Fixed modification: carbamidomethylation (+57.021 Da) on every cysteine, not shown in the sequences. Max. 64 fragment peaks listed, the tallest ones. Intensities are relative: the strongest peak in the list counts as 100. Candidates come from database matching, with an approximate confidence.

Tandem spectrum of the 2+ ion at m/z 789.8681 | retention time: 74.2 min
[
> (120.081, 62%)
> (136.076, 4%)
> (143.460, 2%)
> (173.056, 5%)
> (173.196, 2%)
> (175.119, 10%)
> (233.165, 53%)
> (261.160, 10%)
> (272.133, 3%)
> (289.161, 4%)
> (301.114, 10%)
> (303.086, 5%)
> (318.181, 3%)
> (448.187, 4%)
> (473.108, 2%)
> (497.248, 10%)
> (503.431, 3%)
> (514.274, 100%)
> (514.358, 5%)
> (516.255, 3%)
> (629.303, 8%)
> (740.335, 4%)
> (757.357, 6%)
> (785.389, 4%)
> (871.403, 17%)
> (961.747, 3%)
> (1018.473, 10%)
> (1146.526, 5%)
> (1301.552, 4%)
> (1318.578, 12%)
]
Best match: FIGDQFNQDPQNR (confidence 99%)
Monoisotopic mass: 1577.7223 Da; Precursor mass error: -0.4 ppm; Bond coverage: 10 of 12; Protein: Uncharacterized protein (KXV57_006215, A0A229W892); Location: 441-453; Organism: Aspergillus fumigatus; Observed mass: 1577.722 Da; Residues the ladder does not order: F1-I2, P10-Q11
Matched peaks: 175.119 = y1, 289.161 = y2, 514.274 = y4, 629.303 = y5, 757.357 = y6, 871.403 = y7, 1018.473 = y8, 1146.526 = y9, 1318.578 = y11, 261.160 = b2, 318.181 = b3, 272.133 = y2-17, 497.248 = y4-17, 740.335 = y6-17, 1301.552 = y11-17, 233.165 = a2, 173.056 = int GD, 301.114 = int GDQ, 120.081 = immonium F

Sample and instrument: Taxon: Aspergillus fumigatus CEA10. Sample details: strain: CEA10; extract: SDS buffer extract. Proteins were subjected to digestion with trypsin. Instrument: Q Exactive HF.